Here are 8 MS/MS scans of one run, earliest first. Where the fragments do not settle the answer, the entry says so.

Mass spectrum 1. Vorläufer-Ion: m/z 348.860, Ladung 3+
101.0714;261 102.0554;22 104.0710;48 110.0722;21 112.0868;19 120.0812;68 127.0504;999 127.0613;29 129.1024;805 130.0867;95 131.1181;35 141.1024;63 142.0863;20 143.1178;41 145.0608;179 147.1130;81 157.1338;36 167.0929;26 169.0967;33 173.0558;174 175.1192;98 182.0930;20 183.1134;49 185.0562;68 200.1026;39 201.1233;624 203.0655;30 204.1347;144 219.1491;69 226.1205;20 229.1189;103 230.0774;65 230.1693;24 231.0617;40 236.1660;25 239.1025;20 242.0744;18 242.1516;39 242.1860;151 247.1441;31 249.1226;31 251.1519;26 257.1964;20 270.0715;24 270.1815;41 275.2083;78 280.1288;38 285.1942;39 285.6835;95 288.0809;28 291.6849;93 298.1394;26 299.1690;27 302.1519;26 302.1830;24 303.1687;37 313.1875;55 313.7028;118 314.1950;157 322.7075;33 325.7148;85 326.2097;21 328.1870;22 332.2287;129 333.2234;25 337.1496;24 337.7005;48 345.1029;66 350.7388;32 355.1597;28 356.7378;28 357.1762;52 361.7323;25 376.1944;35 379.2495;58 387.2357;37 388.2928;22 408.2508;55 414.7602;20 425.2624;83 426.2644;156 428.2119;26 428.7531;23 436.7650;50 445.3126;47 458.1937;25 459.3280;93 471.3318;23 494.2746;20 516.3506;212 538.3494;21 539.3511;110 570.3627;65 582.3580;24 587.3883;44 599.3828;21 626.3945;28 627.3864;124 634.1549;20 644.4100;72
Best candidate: unknown

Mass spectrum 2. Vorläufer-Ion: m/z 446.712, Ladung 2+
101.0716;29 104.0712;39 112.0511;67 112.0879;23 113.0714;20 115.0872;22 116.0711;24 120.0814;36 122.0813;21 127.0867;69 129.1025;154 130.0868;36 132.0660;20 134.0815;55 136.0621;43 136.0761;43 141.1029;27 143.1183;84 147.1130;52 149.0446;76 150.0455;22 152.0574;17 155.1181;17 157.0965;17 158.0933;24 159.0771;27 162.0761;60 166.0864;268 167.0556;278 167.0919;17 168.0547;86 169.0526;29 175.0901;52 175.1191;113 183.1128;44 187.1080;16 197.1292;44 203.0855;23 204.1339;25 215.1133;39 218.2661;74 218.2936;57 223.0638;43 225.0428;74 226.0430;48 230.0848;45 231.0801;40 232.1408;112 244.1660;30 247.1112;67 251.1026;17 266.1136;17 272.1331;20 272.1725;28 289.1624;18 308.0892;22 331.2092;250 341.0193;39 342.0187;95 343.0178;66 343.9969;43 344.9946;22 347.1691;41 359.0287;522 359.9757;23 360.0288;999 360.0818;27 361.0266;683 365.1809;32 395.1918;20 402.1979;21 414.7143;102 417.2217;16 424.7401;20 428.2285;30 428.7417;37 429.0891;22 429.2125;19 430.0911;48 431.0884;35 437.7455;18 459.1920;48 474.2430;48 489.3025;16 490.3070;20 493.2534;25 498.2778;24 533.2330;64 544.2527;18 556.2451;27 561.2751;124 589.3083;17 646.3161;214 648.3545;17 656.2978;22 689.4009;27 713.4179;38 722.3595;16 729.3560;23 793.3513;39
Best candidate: VM[Oxidation]LE[Carbamidomethyl]DGR [40%]; anything else [60%]
Annotated peaks:
112.0879 immonium R-NH3
158.0933 y1-NH3+
175.1191 y1+
183.1128 b2-CH4SO+
215.1133 y2-NH3+
232.1408 y2+
247.1112 b2+
347.1691 y3+
414.7143 p-CH4SO++
533.2330 y4+
646.3161 y5+
729.3560 y6-CH4SO+
793.3513 y6+

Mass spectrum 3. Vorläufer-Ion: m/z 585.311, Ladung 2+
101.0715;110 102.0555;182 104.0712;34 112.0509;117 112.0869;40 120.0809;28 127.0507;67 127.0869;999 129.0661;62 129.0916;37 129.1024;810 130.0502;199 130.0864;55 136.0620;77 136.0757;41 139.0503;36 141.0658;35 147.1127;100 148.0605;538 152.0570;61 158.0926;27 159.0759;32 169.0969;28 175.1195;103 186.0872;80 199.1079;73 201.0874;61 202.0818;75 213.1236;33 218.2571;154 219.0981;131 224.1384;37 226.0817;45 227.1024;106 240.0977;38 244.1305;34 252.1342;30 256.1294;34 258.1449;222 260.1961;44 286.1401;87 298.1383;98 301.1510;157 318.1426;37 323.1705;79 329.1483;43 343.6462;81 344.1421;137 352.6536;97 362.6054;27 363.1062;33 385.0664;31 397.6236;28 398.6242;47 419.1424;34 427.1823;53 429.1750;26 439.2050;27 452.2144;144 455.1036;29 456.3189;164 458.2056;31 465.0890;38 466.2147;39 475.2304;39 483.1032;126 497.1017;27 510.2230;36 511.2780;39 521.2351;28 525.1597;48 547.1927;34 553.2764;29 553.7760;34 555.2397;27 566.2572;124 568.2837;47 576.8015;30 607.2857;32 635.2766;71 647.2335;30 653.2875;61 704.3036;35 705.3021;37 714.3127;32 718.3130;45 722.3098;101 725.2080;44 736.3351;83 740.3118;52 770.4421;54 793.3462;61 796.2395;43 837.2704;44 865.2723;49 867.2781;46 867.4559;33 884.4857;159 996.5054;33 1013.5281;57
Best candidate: [Carbamidomethyl]-VENGQEPVIK [70%]; anything else [30%]
Annotated peaks:
101.0715 immonium Q
102.0555 immonium E
129.1024 a1+
130.0864 y1-NH3+
147.1127 y1+
258.1449 a2+
260.1961 y2+
286.1401 b2+
429.1750 internal ENGQ
456.3189 y4+
576.8015 p-NH3++
714.3127 b6+
770.4421 y7+
793.3462 b7-H2O+
867.4559 y8-NH3+
884.4857 y8+
996.5054 y9-NH3+
1013.5281 y9+

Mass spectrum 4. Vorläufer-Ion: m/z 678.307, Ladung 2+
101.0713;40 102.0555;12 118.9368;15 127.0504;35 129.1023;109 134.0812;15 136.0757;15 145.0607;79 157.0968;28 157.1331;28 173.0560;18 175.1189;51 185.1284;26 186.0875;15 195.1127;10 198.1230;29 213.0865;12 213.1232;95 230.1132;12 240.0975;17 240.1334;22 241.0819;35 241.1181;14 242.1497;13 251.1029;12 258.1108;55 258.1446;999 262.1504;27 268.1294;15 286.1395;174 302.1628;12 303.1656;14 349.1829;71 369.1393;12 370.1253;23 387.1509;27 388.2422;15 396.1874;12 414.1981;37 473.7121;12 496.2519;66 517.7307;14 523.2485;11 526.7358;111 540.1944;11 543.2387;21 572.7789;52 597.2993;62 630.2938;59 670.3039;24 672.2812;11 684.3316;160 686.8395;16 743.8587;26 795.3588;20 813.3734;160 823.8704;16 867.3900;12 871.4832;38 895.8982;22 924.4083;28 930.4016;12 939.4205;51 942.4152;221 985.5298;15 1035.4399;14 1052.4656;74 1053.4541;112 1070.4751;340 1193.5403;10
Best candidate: [Carbamidomethyl]-DIQEESTFSSR [45%]; D[Carbamidomethyl]IQEESTFSSR [45%]
The fragments leave the site open.
Taxon: Homo sapiens
Annotated peaks under the best match:
101.0713 immonium Q
102.0555 immonium E
145.0607 a1+
173.0560 b1+
175.1189 y1+
230.1132 internal QE-CO
240.0975 internal QE-H2O
242.1497 internal IQ
258.1108 internal QE
258.1446 a2+
262.1504 y2+
268.1294 b2-H2O+
286.1395 b2+
349.1829 y3+
369.1393 internal QEE-H2O
387.1509 internal QEE
396.1874 b3-H2O+
414.1981 b3+
496.2519 y4+
526.7358 y9-H2O++
543.2387 b4+
597.2993 y5+
672.2812 b5+
684.3316 y6+
795.3588 y7-H2O+
813.3734 y7+
924.4083 y8-H2O+
942.4152 y8+
1052.4656 y9-H2O+
1053.4541 y9-NH3+
1070.4751 y9+

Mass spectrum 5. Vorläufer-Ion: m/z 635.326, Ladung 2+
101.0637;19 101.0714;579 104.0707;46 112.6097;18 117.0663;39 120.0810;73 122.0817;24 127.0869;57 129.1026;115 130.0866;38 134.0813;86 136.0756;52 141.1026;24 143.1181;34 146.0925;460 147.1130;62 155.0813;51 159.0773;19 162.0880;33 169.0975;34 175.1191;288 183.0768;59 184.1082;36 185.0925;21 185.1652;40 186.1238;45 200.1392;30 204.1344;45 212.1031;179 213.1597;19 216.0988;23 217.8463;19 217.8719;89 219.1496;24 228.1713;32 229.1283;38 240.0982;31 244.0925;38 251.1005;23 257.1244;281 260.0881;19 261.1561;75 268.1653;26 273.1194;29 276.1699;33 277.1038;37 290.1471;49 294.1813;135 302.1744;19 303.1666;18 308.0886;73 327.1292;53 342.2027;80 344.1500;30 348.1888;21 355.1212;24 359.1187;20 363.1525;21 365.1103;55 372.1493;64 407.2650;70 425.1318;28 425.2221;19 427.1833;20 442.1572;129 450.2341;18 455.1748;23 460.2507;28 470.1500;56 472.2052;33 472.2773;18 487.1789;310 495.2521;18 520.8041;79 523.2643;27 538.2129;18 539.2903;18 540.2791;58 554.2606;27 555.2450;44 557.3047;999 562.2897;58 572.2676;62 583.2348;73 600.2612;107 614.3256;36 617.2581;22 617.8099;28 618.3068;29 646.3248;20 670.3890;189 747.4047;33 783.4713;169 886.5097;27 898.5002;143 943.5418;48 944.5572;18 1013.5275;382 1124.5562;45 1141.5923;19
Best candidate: [Carbamidomethyl]-AQDDLIPAVDR [85%]; anything else [15%]
Elemental formula: C53H88N16O20
Taxon: Homo sapiens
Annotated peaks:
101.0714 a1+
141.1026 internal PA-CO
169.0975 internal PA
175.1191 y1+
216.0988 internal QD-CO
229.1283 a2+
240.0982 b2-NH3+
244.0925 internal QD
257.1244 b2+
268.1653 internal PAV
273.1194 y2-NH3+
290.1471 y2+
342.2027 internal DLI
355.1212 b3-NH3+
359.1187 internal QDD
372.1493 b3+
460.2507 y4+
470.1500 b4-NH3+
472.2052 internal QDDL
487.1789 b4+
539.2903 y5-H2O+
540.2791 y5-NH3+
557.3047 y5+
562.2897 y10-H2O++
572.2676 a5+
583.2348 b5-NH3+
600.2612 b5+
670.3890 y6+
783.4713 y7+
898.5002 y8+
1013.5275 y9+
1124.5562 y10-NH3+
1141.5923 y10+

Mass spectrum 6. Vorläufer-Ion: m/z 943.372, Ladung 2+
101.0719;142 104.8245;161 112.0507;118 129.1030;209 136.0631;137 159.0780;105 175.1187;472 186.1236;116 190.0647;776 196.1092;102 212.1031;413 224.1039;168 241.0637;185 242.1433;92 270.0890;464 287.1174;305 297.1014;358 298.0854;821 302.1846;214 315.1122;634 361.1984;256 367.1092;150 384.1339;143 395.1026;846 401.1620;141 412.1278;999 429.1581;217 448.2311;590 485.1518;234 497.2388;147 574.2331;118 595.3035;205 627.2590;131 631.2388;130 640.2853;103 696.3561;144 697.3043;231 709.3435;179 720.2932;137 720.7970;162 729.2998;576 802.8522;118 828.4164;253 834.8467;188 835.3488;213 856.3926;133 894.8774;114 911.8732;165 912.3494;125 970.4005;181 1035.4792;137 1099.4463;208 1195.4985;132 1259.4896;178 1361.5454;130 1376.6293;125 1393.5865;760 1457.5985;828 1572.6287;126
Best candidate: [Carbamidomethyl]-C[Carbamidomethyl]PNPTC[Carbamidomethyl]ENM[Oxidation]NFSWR [90%]
Elemental formula: C77H112N24O26S3
Taxon: Homo sapiens
Annotated peaks:
175.1187 y1+
190.0647 a1+
212.1031 internal PN
287.1174 a2+
297.1014 b2-H2O+
315.1122 b2+
361.1984 y2+
401.1620 a3+
412.1278 b3-NH3+
429.1581 b3+
448.2311 y3+
595.3035 y4+
627.2590 b5+
697.3043 y11-CH4SO++
709.3435 y5+
720.2932 y11-H2O++
720.7970 y11-NH3++
729.2998 y11++
802.8522 y13-CH4SO++
834.8467 y13++
835.3488 y13++ isotope
856.3926 y6+
1099.4463 y8+
1195.4985 y9-CH4SO+
1259.4896 y9+
1457.5985 y11+

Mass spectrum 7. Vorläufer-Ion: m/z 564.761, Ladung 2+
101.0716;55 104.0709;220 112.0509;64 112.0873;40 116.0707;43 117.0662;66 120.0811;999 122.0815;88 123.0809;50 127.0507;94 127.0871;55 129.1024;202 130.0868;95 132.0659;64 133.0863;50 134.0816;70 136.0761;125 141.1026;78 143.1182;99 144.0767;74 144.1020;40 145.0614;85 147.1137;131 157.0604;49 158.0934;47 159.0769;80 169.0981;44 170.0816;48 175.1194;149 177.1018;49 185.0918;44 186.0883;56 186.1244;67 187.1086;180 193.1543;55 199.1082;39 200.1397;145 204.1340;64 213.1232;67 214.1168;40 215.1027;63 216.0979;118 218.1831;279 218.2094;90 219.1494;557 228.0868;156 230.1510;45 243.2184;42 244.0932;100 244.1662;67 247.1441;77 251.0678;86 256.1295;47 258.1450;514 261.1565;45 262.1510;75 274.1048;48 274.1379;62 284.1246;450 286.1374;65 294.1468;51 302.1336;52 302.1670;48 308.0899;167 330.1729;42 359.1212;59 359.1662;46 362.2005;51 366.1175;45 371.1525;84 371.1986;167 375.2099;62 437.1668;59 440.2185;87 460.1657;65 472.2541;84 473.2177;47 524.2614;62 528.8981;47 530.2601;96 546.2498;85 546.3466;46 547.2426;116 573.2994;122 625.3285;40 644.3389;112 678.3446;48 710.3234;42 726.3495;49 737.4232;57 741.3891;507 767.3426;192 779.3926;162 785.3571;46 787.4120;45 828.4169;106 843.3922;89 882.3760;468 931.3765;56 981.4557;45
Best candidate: FVDGE[Carbamidomethyl]WYR [70%]; anything else [30%]
Annotated peaks:
112.0873 immonium R-NH3
120.0811 immonium F
136.0761 immonium Y
158.0934 y1-NH3+
175.1194 y1+
219.1494 a2+
247.1441 b2+
359.1212 internal DGE[Carbamidomethyl]
524.2614 y3+
710.3234 y4+
767.3426 y5+
882.3760 y6+
981.4557 y7+

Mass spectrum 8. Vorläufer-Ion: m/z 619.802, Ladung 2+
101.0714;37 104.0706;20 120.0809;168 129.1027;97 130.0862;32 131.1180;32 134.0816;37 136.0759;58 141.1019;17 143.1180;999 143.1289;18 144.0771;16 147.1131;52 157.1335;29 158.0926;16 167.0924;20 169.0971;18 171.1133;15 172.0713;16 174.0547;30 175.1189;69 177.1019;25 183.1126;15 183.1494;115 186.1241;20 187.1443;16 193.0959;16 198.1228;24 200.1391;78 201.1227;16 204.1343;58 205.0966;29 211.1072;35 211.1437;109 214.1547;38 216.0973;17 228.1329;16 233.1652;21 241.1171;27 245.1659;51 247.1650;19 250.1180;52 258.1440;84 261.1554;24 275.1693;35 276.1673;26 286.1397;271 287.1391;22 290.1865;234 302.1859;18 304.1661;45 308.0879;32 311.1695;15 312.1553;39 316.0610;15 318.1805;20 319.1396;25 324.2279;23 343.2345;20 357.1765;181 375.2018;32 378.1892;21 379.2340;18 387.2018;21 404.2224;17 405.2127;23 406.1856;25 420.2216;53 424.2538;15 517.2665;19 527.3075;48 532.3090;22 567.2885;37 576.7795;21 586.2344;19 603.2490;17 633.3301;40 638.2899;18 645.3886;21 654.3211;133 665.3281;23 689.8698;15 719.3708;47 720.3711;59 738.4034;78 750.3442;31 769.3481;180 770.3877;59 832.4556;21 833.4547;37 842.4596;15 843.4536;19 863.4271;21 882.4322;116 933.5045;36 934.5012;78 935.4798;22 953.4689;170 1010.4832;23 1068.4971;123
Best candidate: [Carbamidomethyl]-LDALDSFGSTR [85%]; anything else [15%]
Elemental formula: C52H83N15O20
Taxon: Homo sapiens
Annotated peaks:
120.0809 immonium F
143.1180 a1+
158.0926 y1-NH3+
171.1133 b1+
175.1189 y1+
177.1019 internal FG-CO
205.0966 internal FG
258.1440 a2+
276.1673 y2+
286.1397 b2+
357.1765 b3+
420.2216 y4+
567.2885 y5+
654.3211 y6+
769.3481 y7+
882.4322 y8+
953.4689 y9+
1068.4971 y10+

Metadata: Taxon: Homo sapiens. Conditions of this sample: material: CD4+ T helper cells (TH0 culture); treatment: UV crosslinking; extract: oligo-dT RNA interactome capture eluate, RNase treated. Proteolysis: trypsin. Tandem mass spectra were obtained on Q Exactive HF by means of HCD fragmentation.